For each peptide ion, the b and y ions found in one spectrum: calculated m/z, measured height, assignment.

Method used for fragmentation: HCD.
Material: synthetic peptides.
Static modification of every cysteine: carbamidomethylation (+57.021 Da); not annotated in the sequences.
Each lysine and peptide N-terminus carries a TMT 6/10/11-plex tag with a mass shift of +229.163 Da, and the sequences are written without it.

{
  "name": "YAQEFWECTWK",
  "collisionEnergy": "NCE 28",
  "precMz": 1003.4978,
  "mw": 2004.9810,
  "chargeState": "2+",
  "peaks": [[376.276, 100, "y1"], [393.234, 85, "b1"], [464.271, 69, "b2"], [562.355, 63, "y2"], [592.329, 58, "b3"], [663.403, 28, "y3"], [721.372, 96, "b4"], [807.385, 4, "y10^2"], [823.433, 73, "y4"], [868.440, 75, "b5"], [952.476, 58, "y5"], [1054.520, 36, "b6"], [1138.555, 49, "y6"], [1183.562, 40, "b7"], [1285.624, 42, "y7"], [1343.593, 9, "b8"], [1414.666, 16, "y8"], [1444.641, 13, "b9"], [1542.725, 12, "y9"], [1613.762, 21, "y10"], [1630.720, 7, "b10"]]
}

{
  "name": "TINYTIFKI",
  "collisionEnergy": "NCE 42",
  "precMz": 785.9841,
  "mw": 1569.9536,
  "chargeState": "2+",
  "peaks": [[331.218, 100, "b1"], [444.302, 45, "b2"], [489.360, 37, "y2"], [558.345, 67, "b3"], [636.428, 51, "y3"], [720.437, 6, "b8^2"], [721.408, 41, "b4"], [749.512, 19, "y4"], [822.456, 53, "b5"], [850.560, 16, "y5"], [935.540, 20, "b6"], [1013.623, 9, "y6"], [1082.608, 12, "b7"], [1127.666, 11, "y7"], [1240.750, 6, "y8"]]
}

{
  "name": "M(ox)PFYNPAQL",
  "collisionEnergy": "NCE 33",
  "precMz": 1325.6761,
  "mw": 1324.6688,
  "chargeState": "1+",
  "peaks": [[260.160, 11, "y2"], [331.198, 4, "y3"], [377.206, 100, "b1"], [428.250, 46, "y4"], [474.258, 5, "b2"], [542.293, 12, "y5"], [621.327, 29, "b3"], [705.357, 4, "y6"], [784.390, 37, "b4"], [898.433, 72, "b5"], [949.478, 38, "y8"], [995.486, 3, "b6"], [1066.523, 9, "b7"], [1194.582, 8, "b8"]]
}

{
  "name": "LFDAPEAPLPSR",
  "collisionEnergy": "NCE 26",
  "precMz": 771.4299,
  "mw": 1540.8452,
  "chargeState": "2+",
  "peaks": [[175.119, 6, "y1"], [343.254, 24, "b1"], [359.204, 6, "y3"], [490.323, 10, "b2"], [569.341, 6, "y5"], [605.350, 100, "b3"], [640.378, 41, "y6"], [676.387, 21, "b4"], [769.420, 1, "y7"], [773.440, 1, "b5"], [866.473, 20, "y8"], [902.482, 29, "b6"], [937.510, 90, "y9"], [973.519, 13, "b7"], [1052.537, 12, "y10"], [1183.656, 14, "b9"], [1199.605, 23, "y11"], [1367.741, 3, "b11"]]
}

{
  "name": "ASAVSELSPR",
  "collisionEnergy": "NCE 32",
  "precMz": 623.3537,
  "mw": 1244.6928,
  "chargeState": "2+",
  "peaks": [[175.119, 18, "y1"], [272.172, 21, "y2"], [301.207, 33, "b1"], [359.204, 8, "y3"], [388.239, 17, "b2"], [459.276, 20, "b3"], [472.288, 77, "y4"], [558.345, 32, "b4"], [645.377, 19, "b5"], [688.362, 17, "y6"], [774.419, 100, "b6"], [787.431, 13, "y7"], [858.468, 16, "y8"], [887.504, 37, "b7"], [945.500, 55, "y9"], [974.536, 58, "b8"]]
}

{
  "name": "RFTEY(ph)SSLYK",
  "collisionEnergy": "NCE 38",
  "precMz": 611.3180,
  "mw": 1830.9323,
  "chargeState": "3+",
  "peaks": [[193.639, 11, "b1^2"], [267.173, 3, "b2^2"], [270.173, 4, "y2^2"], [317.697, 11, "b3^2"], [326.715, 1, "y3^2"], [376.276, 62, "y1"], [382.219, 39, "b4^2"], [386.271, 7, "b1"], [503.733, 21, "b5^2"], [533.340, 1, "b2"], [539.339, 100, "y2"], [547.250, 17, "b6^2"], [590.766, 19, "b7^2"], [647.308, 6, "b8^2"], [652.423, 22, "y3"], [728.839, 2, "b9^2"], [739.455, 15, "y4"], [763.430, 5, "b4"], [826.487, 11, "y5"], [1006.460, 1, "b5"], [1069.517, 4, "y6"], [1093.492, 2, "b6"], [1180.524, 5, "b7"], [1198.559, 1, "y7"], [1293.608, 3, "b8"], [1299.607, 1, "y8"], [1456.671, 1, "b9"]]
}

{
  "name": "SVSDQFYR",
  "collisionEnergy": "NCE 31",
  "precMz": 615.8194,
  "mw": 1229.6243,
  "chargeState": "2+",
  "peaks": [[175.119, 29, "y1"], [317.202, 10, "b1"], [338.182, 4, "y2"], [416.271, 8, "b2"], [485.251, 4, "y3"], [503.303, 5, "b3"], [613.309, 97, "y4"], [618.330, 100, "b4"], [746.388, 30, "b5"], [815.368, 7, "y6"], [893.457, 28, "b6"], [914.437, 8, "y7"], [1056.520, 13, "b7"]]
}

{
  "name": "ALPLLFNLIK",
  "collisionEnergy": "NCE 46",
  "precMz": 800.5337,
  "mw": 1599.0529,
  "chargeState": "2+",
  "peaks": [[301.207, 100, "b1"], [376.276, 29, "y1"], [414.291, 48, "b2"], [489.360, 14, "y2"], [511.344, 6, "b3"], [602.444, 6, "y3"], [624.428, 21, "b4"], [716.487, 4, "y4"], [737.512, 10, "b5"], [863.555, 3, "y5"], [884.581, 3, "b6"], [976.639, 2, "y6"], [998.624, 4, "b7"]]
}

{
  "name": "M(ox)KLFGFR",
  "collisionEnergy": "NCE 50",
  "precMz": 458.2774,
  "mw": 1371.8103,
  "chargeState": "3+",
  "peaks": [[175.119, 100, "y1"], [322.187, 10, "y2"], [367.735, 3, "b2^2"], [377.206, 2, "b1"], [379.209, 19, "y3"], [424.277, 5, "b3^2"], [498.813, 6, "y6^2"], [526.277, 21, "y4"], [639.361, 16, "y5"]]
}

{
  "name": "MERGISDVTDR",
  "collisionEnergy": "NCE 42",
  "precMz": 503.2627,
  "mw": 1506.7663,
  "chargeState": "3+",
  "peaks": [[175.119, 93, "y1"], [290.146, 7, "y2"], [323.681, 10, "b3^2"], [352.192, 5, "b4^2"], [361.211, 11, "b1"], [391.194, 14, "y3"], [408.734, 3, "b5^2"], [452.250, 6, "b6^2"], [490.253, 53, "b2"], [509.767, 100, "y9^2"], [559.297, 9, "b8^2"], [605.289, 15, "y5"], [609.821, 5, "b9^2"], [667.335, 14, "b10^2"], [692.321, 29, "y6"], [805.405, 4, "y7"], [862.427, 15, "y8"], [1018.519, 4, "b7"]]
}

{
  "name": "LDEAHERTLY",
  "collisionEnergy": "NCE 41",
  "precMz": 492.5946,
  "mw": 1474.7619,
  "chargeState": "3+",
  "peaks": [[182.081, 19, "y1"], [295.165, 15, "y2"], [343.254, 16, "b1"], [398.214, 7, "b5^2"], [409.711, 7, "y6^2"], [458.281, 100, "b2"], [462.735, 7, "b6^2"], [540.785, 9, "b7^2"], [552.314, 15, "y4"], [587.324, 86, "b3"], [658.361, 38, "b4"], [681.357, 38, "y5"], [795.420, 5, "b5"], [818.416, 18, "y6"], [889.453, 4, "y7"], [924.462, 6, "b6"]]
}

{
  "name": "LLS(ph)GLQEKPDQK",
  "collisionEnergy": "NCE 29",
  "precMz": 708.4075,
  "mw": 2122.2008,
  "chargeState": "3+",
  "peaks": [[343.254, 61, "b1"], [376.276, 57, "y1"], [456.338, 30, "b2"], [504.334, 100, "y2"], [537.340, 72, "y5^2"], [601.861, 22, "y6^2"], [665.890, 35, "y7^2"], [704.404, 56, "b8^2"], [716.414, 79, "y4"], [722.432, 6, "y8^2"], [750.943, 90, "y9^2"], [793.442, 10, "b5"], [810.444, 32, "b10^2"], [1050.543, 9, "b7"]]
}

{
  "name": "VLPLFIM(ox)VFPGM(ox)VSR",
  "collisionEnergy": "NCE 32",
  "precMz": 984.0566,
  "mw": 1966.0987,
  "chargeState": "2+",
  "peaks": [[175.119, 4, "y1"], [262.151, 2, "y2"], [329.239, 62, "b1"], [361.219, 2, "y3"], [442.323, 100, "b2"], [652.460, 11, "b4"], [662.329, 9, "y6"], [763.399, 3, "y13^2"], [799.528, 14, "b5"], [809.397, 6, "y7"], [819.941, 4, "y14^2"], [908.466, 3, "y8"], [912.612, 12, "b6"], [1055.501, 3, "y9"], [1059.647, 4, "b7"], [1158.716, 4, "b8"], [1168.585, 4, "y10"], [1305.784, 7, "b9"], [1315.654, 3, "y11"], [1525.791, 17, "y13"], [1638.875, 5, "y14"]]
}

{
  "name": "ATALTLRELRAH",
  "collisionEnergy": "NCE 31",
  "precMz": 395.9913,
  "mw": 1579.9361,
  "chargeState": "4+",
  "peaks": [[156.077, 10, "y1"], [227.114, 3, "y2"], [248.653, 17, "y4^2"], [301.207, 23, "b1"], [332.530, 5, "y8^3"], [370.224, 4, "y9^3"], [383.215, 3, "y3"], [391.225, 3, "y6^2"], [402.255, 52, "b2"], [447.767, 15, "y7^2"], [452.284, 4, "b10^3"], [473.292, 66, "b3"], [475.963, 2, "b11^3"], [478.808, 6, "b7^2"], [496.299, 4, "y4"], [498.291, 100, "y8^2"], [543.329, 5, "b8^2"], [554.833, 40, "y9^2"], [586.376, 6, "b4"], [590.352, 11, "y10^2"], [625.342, 4, "y5"], [640.875, 3, "y11^2"]]
}